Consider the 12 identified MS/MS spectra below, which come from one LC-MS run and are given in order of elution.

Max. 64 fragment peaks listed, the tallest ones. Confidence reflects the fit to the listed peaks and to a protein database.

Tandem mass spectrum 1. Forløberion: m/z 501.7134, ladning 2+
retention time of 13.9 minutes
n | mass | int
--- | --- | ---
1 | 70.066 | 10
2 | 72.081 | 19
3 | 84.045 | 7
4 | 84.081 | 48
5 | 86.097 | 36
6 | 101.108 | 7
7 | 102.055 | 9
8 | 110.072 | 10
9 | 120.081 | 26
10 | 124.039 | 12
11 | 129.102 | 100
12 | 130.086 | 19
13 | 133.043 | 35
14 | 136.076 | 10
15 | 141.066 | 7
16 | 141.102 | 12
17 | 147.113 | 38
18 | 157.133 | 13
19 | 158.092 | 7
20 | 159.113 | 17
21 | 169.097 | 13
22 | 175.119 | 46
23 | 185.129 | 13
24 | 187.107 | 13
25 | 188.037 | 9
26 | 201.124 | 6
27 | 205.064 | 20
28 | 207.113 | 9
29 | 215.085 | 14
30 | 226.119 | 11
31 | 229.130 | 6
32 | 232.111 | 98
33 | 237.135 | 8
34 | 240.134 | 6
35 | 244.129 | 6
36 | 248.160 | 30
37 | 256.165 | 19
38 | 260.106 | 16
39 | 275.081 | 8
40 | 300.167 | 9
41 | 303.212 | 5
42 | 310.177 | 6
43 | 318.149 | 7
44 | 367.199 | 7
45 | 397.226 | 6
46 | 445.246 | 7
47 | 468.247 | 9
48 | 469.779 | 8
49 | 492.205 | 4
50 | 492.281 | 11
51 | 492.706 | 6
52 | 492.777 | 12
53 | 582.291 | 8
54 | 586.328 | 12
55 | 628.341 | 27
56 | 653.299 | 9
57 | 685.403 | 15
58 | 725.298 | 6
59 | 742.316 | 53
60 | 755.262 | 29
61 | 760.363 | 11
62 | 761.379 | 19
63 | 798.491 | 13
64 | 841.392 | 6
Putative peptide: C[Carbamidomethyl]VC[Carbamidomethyl]NTGYK with an M+1 precursor
Match confidence: high, 99%
Bonds covered: 7 of 7
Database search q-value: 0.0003
Ions assigned:
mz,ion
72.08,imm(V)
84.08,imm(K-NH3)
101.11,imm(K)
129.10,y1-H2O
130.09,y1-NH3
133.04,a1
136.08,imm(Y)
147.11,y1
232.11,a2
260.11,b2
310.18,y2
367.20,y3
468.25,y4
492.21,precursor-H2O^2+
492.71,precursor-NH3^2+
582.29,y5
725.30,y6-NH3
742.32,y6
841.39,y7

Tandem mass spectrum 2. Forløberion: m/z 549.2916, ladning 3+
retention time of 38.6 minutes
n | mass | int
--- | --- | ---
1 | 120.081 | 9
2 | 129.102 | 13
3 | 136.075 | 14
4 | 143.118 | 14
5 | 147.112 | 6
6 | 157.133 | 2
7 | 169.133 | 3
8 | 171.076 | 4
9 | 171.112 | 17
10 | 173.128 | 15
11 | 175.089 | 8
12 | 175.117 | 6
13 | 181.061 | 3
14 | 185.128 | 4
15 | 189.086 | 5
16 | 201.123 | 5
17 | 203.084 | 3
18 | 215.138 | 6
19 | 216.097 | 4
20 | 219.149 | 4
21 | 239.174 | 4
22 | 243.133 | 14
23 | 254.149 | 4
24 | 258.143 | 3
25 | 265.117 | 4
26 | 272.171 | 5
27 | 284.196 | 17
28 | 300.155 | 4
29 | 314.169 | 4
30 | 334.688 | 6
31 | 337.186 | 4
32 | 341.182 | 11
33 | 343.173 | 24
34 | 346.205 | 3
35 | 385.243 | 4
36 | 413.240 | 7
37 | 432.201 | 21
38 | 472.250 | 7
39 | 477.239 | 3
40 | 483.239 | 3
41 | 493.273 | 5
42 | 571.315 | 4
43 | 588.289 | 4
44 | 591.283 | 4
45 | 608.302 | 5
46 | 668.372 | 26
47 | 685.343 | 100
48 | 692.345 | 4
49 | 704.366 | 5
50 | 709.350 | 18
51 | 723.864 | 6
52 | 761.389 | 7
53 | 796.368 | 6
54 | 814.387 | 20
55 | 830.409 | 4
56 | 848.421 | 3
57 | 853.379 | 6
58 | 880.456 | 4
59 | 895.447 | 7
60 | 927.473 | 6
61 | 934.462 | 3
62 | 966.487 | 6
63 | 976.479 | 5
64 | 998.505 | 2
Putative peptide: ARFESLGSQPVEAPR with an M+2 precursor
Match confidence: high, 99%
Bonds covered: 9 of 14
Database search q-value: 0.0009
Ions assigned:
mz,ion
120.08,imm(F)
175.12,y1
272.17,y2
334.69,y6^2+
472.25,y4
571.32,y5
591.28,b5
668.37,y6
704.37,b6
761.39,b7
830.41,b8-H2O
848.42,b8
976.48,b9

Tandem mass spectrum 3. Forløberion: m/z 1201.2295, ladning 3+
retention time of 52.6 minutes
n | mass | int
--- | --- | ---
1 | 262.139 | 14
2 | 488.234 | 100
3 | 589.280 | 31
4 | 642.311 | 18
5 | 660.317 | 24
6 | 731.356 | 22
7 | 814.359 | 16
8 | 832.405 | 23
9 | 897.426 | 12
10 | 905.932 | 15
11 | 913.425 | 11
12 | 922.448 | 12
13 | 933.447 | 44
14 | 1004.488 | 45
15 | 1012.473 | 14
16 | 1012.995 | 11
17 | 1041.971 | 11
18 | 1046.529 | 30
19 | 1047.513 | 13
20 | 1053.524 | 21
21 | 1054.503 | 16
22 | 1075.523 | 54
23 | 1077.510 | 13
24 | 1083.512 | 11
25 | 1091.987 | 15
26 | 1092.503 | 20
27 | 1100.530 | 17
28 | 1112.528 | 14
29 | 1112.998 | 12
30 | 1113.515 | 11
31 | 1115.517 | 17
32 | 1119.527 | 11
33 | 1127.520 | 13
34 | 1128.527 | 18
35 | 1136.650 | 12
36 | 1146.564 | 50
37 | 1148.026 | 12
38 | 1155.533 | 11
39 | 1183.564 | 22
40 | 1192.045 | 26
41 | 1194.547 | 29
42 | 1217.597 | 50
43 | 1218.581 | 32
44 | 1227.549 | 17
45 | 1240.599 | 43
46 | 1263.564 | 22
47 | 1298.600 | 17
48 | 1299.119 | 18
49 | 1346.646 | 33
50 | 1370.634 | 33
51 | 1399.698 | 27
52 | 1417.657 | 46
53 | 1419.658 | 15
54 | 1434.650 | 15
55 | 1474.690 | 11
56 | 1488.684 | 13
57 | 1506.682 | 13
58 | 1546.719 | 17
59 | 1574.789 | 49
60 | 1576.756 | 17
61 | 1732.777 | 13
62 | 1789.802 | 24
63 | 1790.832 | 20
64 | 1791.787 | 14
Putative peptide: EATPKN[Deamidated]GDVAKEEPLTEGGEEAEAAAATTAATPEDK with an M+2 precursor
Match confidence: fairly high, 90%
Bonds covered: 20 of 35
Taxon: Nasonia vitripennis
Ions assigned:
mz,ion
262.14,y2
488.23,y4
589.28,y5
642.31,b6
660.32,y6
731.36,y7
814.36,b8
832.41,y8
897.43,b17-NH3^2+
905.93,b17^2+
913.43,b9
933.45,y9
1004.49,y10
1075.52,y11
1091.99,b21^2+
1115.52,y23^2+
1127.52,b22^2+
1146.56,y12
1192.05,b23^2+
1194.55,precursor-H2O^3+
1217.60,y13
1227.55,b24^2+
1298.60,b26^2+
1346.65,y14
1370.63,b13
1417.66,y15
1546.72,y16
1732.78,y18
1789.80,y19

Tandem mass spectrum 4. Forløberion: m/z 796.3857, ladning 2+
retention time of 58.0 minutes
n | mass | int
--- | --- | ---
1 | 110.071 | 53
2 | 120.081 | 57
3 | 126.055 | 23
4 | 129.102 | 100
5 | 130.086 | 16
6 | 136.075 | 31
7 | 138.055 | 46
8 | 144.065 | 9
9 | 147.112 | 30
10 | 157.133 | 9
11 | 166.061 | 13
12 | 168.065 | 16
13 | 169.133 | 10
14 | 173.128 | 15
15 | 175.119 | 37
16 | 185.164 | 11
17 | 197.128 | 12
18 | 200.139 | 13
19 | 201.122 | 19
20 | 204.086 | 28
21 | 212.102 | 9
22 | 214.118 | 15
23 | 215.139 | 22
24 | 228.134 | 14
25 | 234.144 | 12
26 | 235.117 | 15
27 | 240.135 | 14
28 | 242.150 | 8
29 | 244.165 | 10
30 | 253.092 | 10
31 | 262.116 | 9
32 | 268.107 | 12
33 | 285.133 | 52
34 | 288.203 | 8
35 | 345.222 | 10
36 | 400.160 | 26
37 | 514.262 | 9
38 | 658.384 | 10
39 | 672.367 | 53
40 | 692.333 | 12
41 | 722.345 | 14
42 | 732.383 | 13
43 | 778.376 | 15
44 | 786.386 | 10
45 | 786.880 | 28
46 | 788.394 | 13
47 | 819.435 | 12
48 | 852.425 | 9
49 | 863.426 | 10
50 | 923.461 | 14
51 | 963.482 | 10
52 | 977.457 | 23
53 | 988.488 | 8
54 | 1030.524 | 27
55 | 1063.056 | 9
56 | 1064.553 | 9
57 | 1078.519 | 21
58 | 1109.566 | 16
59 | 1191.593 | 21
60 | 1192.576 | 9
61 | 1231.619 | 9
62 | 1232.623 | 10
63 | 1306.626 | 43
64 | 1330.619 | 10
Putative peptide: FHDLTNMSEELVR with an M+1 precursor
Match confidence: high, 99%
Bonds covered: 7 of 12
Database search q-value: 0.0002
Ions assigned:
mz,ion
110.07,imm(H)
120.08,imm(F)
175.12,y1
285.13,b2
400.16,b3
722.35,y12^2+
732.38,y6
786.88,precursor-H2O^2+
863.43,y7
1078.52,y9
1191.59,y10
1306.63,y11

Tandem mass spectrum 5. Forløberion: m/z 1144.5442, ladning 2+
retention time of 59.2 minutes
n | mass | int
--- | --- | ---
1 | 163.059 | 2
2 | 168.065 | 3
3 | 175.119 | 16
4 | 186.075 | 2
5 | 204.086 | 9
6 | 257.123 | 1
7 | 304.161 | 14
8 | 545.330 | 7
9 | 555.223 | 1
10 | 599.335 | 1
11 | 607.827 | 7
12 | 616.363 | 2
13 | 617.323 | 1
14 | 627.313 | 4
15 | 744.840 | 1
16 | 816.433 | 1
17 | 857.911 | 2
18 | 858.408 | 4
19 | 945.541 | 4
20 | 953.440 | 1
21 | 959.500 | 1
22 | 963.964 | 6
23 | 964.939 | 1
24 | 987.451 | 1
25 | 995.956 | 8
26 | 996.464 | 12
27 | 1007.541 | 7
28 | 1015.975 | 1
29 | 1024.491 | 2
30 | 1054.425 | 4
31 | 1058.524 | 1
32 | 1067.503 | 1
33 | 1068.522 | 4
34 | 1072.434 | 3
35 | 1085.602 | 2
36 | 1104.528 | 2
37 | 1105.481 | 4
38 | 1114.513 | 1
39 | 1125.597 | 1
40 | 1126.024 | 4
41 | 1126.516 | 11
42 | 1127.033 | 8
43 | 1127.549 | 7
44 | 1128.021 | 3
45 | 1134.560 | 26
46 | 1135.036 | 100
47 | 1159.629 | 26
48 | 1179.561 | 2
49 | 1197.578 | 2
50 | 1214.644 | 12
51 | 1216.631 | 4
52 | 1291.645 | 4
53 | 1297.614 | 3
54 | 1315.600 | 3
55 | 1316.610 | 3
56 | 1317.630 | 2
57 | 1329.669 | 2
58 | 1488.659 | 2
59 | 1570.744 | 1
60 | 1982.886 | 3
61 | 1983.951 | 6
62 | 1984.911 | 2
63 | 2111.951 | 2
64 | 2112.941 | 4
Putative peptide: QQWEQQEDERIQAAIEER with an M+2 precursor
Match confidence: high, 98%
Bonds covered: 8 of 17
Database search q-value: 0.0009
Taxon: Nasonia vitripennis
Ions assigned:
mz,ion
175.12,y1
257.12,b2
304.16,y2
555.22,b4-NH3
607.83,y10^2+
617.32,y5
857.91,y14^2+
858.41,y14^2+ isotope
1054.43,b8-H2O
1072.43,b8
1085.60,y9
1135.04,precursor-NH3^2+
1214.64,y10
1329.67,y11
1982.89,b16
2111.95,b17
2112.94,b17 isotope

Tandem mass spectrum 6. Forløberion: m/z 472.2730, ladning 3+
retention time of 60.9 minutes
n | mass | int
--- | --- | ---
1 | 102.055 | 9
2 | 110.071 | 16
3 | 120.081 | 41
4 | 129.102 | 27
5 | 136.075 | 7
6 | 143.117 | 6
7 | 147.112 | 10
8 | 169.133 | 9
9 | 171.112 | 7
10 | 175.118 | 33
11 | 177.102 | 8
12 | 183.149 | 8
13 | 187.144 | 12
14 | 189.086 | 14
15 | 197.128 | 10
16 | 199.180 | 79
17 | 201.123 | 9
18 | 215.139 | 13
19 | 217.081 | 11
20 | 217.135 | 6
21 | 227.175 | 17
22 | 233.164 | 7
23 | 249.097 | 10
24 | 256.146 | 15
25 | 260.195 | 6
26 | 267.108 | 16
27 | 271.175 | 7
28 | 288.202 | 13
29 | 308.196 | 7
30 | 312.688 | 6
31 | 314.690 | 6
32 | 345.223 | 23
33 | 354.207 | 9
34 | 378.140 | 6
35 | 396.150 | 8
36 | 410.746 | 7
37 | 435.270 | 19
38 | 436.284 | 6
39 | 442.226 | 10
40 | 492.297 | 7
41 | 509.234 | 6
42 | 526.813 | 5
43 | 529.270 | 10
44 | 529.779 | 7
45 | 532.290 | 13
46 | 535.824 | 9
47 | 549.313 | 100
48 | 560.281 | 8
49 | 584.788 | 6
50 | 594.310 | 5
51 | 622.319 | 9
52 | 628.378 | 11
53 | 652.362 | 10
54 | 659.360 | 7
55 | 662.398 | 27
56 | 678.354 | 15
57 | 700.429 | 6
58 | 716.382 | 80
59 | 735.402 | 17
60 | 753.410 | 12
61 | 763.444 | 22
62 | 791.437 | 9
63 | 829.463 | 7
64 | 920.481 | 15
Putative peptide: SEKPPLTLNFIR
Match confidence: high, 99%
Bonds covered: 9 of 11
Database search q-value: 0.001
Taxon: Nasonia vitripennis
Ions assigned:
mz,ion
102.06,imm(E)
120.08,imm(F)
175.12,y1
189.09,a2
217.08,b2
271.18,y2-NH3
288.20,y2
308.20,int. PPL
435.27,y3
442.23,b4
526.81,y9-H2O^2+
532.29,y4-NH3
535.82,y9^2+
549.31,y4
652.36,b6
662.40,y5
735.40,b7-H2O
753.41,b7
763.44,y6

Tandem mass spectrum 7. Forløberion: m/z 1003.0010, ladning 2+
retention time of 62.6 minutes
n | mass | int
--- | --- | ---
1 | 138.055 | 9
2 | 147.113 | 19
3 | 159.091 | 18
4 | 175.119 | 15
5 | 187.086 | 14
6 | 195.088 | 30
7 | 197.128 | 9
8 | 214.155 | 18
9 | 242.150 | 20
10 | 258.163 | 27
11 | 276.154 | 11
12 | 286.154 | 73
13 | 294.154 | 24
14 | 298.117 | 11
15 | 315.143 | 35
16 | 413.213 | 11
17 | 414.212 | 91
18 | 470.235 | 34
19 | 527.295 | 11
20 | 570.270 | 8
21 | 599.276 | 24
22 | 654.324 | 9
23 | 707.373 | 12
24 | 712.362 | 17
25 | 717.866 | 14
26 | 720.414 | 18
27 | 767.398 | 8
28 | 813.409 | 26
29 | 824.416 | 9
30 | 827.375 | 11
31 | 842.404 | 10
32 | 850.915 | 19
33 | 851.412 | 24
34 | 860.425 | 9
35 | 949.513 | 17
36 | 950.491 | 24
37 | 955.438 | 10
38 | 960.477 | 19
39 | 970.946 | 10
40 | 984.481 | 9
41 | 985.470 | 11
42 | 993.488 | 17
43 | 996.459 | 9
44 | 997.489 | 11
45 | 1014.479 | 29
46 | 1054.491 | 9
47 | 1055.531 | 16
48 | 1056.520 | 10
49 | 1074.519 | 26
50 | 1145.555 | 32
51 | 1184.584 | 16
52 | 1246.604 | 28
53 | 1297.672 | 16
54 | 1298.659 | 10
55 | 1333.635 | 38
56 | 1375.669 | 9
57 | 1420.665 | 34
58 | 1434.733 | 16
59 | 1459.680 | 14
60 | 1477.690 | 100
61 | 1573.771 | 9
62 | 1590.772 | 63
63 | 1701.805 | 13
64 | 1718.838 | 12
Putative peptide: VWQLGSSTANFTLEGHEK with an M+1 precursor
Match confidence: high, 99%
Bonds covered: 16 of 17
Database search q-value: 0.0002
Ions assigned:
mz,ion
147.11,y1
159.09,imm(W)
195.09,int. GH
214.16,int. QL-CO
242.15,int. QL
276.15,y2
286.15,b2
315.14,int. WQ
413.21,y3
414.21,b3
470.24,y4
527.30,b4
599.28,y5
654.32,b6-NH3
712.36,y6
813.41,y7
842.40,b8-NH3
850.92,y16-H2O^2+
851.41,y16-NH3^2+
960.48,y8
993.49,precursor-H2O^2+
1074.52,y9
1145.56,y10
1246.60,y11
1333.64,y12
1420.67,y13
1459.68,y14-H2O
1477.69,y14
1573.77,b15-H2O
1590.77,y15
1701.81,y16-NH3
1718.84,y16

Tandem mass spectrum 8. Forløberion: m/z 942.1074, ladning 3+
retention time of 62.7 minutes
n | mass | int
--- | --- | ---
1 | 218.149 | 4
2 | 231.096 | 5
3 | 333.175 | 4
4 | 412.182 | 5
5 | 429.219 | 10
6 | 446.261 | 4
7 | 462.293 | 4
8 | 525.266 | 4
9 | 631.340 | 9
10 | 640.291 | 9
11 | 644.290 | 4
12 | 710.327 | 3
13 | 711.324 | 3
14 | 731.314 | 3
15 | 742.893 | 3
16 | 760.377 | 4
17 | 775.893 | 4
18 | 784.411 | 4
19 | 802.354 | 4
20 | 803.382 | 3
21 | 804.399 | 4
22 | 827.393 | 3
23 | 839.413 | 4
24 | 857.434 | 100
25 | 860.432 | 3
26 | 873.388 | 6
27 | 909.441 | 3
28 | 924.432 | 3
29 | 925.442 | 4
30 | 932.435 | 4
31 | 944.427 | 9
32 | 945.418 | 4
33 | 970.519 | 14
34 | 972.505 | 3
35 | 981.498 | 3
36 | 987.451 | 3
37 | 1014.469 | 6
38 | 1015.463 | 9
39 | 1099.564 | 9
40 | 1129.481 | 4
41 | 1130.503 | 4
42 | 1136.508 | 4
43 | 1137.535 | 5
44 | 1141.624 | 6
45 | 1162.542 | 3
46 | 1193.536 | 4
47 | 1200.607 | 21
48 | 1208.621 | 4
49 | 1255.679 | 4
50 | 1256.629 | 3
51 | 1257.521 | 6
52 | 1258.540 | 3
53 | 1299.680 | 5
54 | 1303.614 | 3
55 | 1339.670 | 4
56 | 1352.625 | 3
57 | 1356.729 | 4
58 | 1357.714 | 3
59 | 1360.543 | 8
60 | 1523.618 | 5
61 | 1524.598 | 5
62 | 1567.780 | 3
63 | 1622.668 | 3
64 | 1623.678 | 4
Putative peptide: GDKLDDSAAAADDDYVTEIPEGQIDAK with an M+2 precursor
Match confidence: high, 99%
Bonds covered: 18 of 26
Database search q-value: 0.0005
Ions assigned:
mz,ion
218.15,y2
231.10,int. TE
333.18,y3
412.18,int. PEGQ
429.22,y8^2+
446.26,y4
525.27,int. PEGQI
631.34,y6
640.29,int. PEGQID
644.29,b6
731.31,b7
760.38,y7
802.35,b8
839.41,y8-H2O
857.43,y8
873.39,b9
944.43,b10
970.52,y9
1015.46,b11
1099.56,y10
1130.50,b12
1200.61,y11
1299.68,y12
1360.54,b14
1523.62,b15
1622.67,b16
1623.68,b16 isotope

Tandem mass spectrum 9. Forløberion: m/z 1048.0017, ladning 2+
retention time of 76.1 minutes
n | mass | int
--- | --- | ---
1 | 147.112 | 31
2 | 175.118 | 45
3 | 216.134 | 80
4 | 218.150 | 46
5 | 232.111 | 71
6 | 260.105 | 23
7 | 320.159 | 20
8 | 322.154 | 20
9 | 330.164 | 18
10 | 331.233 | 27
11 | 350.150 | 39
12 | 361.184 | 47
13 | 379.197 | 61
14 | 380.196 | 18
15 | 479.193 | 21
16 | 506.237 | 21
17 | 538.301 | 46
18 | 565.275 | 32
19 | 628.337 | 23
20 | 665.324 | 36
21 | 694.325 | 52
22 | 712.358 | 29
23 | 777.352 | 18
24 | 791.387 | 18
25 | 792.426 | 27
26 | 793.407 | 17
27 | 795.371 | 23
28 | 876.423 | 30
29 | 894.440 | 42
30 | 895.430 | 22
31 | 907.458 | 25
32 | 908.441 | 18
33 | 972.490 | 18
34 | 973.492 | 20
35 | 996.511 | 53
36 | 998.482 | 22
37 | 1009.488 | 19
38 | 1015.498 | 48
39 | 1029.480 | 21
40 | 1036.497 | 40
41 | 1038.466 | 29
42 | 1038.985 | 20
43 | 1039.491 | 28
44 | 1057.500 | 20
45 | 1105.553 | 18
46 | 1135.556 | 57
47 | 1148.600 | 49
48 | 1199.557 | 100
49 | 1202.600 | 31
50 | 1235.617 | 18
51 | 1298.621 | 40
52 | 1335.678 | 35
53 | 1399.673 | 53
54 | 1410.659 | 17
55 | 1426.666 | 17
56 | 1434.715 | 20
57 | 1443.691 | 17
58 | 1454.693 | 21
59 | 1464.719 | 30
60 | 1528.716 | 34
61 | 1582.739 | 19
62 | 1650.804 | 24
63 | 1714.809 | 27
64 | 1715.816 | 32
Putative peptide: SKYWETVYEDSM[Oxidation]NLIAK with an M+2 precursor
Match confidence: high, 99%
Bonds covered: 12 of 16
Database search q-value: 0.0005
Ions assigned:
mz,ion
147.11,y1
216.13,b2
218.15,y2
322.15,int. YW-CO
330.16,int. ETV
331.23,y3
350.15,int. YW
361.18,b3-H2O
379.20,b3
479.19,int. YWE
565.28,b4
694.33,b5
777.35,b6-H2O
792.43,y7
795.37,b6
876.42,b7-H2O
894.44,b7
907.46,y8
1036.50,y9
1039.49,b8-H2O
1057.50,b8
1135.56,y10-CH4SO
1199.56,y10
1298.62,y11
1335.68,y12-CH4SO
1399.67,y12
1464.72,y13-CH4SO
1528.72,y13
1650.80,y14-CH4SO
1714.81,y14
1715.82,y14 isotope

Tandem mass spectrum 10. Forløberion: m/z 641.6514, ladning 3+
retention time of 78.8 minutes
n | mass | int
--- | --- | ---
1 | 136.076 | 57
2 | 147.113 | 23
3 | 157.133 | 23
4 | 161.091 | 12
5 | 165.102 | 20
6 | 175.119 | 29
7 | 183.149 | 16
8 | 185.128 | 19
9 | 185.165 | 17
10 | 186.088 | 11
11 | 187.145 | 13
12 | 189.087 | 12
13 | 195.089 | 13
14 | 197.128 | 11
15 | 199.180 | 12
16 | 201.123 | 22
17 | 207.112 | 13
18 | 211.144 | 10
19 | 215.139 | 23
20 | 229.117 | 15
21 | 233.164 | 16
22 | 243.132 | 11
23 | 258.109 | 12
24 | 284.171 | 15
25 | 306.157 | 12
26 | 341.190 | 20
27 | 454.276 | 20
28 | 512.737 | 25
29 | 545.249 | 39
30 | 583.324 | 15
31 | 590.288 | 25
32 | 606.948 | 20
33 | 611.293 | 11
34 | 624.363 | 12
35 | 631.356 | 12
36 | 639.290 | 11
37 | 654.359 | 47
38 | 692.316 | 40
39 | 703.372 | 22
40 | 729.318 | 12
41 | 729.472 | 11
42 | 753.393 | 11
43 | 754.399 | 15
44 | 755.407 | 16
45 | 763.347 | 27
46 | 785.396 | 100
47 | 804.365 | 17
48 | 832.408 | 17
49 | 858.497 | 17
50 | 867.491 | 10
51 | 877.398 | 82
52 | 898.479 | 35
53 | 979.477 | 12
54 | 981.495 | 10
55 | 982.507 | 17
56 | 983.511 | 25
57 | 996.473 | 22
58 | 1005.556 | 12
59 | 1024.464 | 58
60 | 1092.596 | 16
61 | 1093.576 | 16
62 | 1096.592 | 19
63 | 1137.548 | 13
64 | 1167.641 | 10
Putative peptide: RMEQFANFIMAEIGHK with an M+1 precursor
Match confidence: high, 99%
Bonds covered: 12 of 15
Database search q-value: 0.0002
Taxon: Nasonia vitripennis
Ions assigned:
mz,ion
147.11,y1
186.09,int. AN
195.09,int. GH
215.14,int. EI-CO
243.13,int. EI
258.11,int. EQ
284.17,y2
341.19,y3
454.28,y4
512.74,b8^2+
545.25,b4
583.32,y5
654.36,y6
692.32,b5
763.35,b6
785.40,y7
877.40,b7
898.48,y8
996.47,a8
1024.46,b8
1137.55,b9

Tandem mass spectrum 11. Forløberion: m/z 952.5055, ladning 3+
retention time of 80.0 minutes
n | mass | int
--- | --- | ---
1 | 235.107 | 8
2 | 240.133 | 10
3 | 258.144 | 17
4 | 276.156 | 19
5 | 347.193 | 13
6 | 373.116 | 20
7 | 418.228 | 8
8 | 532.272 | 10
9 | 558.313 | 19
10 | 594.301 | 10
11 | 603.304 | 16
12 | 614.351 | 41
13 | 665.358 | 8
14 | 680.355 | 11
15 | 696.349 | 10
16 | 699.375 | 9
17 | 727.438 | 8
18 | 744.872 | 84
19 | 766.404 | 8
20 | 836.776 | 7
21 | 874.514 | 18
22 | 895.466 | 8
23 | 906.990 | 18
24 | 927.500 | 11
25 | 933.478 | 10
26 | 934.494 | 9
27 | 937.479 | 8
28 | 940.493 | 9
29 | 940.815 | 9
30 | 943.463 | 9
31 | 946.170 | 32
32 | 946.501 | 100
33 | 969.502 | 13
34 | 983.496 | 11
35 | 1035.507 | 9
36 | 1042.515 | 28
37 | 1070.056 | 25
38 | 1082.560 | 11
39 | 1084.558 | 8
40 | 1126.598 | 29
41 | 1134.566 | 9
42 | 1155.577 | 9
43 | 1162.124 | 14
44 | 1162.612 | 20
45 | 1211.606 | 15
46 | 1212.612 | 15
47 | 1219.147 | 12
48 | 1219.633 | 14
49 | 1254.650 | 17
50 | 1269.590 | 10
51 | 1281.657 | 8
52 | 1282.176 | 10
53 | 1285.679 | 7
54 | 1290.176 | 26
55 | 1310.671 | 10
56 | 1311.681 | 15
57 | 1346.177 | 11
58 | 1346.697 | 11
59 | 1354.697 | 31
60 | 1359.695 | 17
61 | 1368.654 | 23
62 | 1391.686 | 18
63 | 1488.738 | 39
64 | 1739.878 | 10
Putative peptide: QRLATEVEDLQLEVDRATAIANAAEK with an M+1 precursor
Match confidence: high, 99%
Bonds covered: 13 of 25
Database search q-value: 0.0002
Ions assigned:
mz,ion
258.14,y2-H2O
276.16,y2
347.19,y3
418.23,y4
532.27,y5
558.31,y11^2+
603.30,y6
665.36,y13^2+
699.38,b6
906.99,y17^2+
927.50,b8
946.17,precursor-H2O^3+
946.50,precursor-NH3^3+
1042.52,b9
1070.06,b19^2+
1126.60,b20^2+
1134.57,y21-NH3^2+
1162.12,b21^2+
1212.61,y12-H2O
1219.15,b22^2+
1254.65,b23^2+
1281.66,b24-NH3^2+
1285.68,y24^2+
1290.18,b24^2+
1311.68,y13-H2O
1346.18,b25-NH3^2+
1354.70,b25^2+
1739.88,b15

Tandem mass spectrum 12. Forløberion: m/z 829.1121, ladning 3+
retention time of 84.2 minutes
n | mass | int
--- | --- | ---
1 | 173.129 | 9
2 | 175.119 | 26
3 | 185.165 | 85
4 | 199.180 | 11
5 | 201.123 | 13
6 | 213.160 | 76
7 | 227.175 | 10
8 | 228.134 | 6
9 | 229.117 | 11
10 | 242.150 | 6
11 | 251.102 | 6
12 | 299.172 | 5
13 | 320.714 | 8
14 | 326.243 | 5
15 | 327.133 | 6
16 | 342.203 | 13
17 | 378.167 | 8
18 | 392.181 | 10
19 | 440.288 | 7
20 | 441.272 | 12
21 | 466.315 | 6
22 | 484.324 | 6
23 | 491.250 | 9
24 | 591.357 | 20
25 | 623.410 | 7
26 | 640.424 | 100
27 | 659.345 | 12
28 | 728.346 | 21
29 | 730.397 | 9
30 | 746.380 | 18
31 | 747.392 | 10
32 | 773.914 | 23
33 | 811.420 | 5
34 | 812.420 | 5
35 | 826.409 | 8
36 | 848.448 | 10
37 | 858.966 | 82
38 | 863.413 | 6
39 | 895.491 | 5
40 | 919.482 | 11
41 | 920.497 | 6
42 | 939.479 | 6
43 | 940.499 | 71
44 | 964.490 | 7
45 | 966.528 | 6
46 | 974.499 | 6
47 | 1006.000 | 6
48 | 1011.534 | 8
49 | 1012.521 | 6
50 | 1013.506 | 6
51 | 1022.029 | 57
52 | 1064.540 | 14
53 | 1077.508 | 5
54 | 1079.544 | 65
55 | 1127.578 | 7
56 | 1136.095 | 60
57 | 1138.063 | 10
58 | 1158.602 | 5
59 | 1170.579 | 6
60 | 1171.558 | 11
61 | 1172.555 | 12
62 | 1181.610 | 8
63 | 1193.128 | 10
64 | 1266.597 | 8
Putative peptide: VLLDYYGLSYDVVEVDPVLRR with an M+2 precursor
Match confidence: high, 99%
Bonds covered: 10 of 20
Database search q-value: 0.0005
Taxon: Nasonia vitripennis
Ions assigned:
mz,ion
173.13,int. LS-CO
175.12,y1
185.17,a2
199.18,int. LL-CO
201.12,int. LS
213.16,b2
227.18,int. LL
229.12,int. LD
251.10,int. SY
320.71,y5^2+
326.24,b3
327.13,int. YY
342.20,int. LLD
378.17,int. YDV
392.18,int. LDY
441.27,b4
466.32,int. PVLR
591.36,y10^2+
640.42,y5
730.40,y12^2+
773.91,y13^2+
858.97,y15^2+
940.50,y16^2+
966.53,y8-NH3
1022.03,y17^2+
1079.54,y18^2+
1127.58,y19-NH3^2+
1136.10,y19^2+

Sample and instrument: The biological source of the sample is Nasonia vitripennis. Proteolytic enzyme: trypsin. Instrument of acquisition: Q Exactive HF.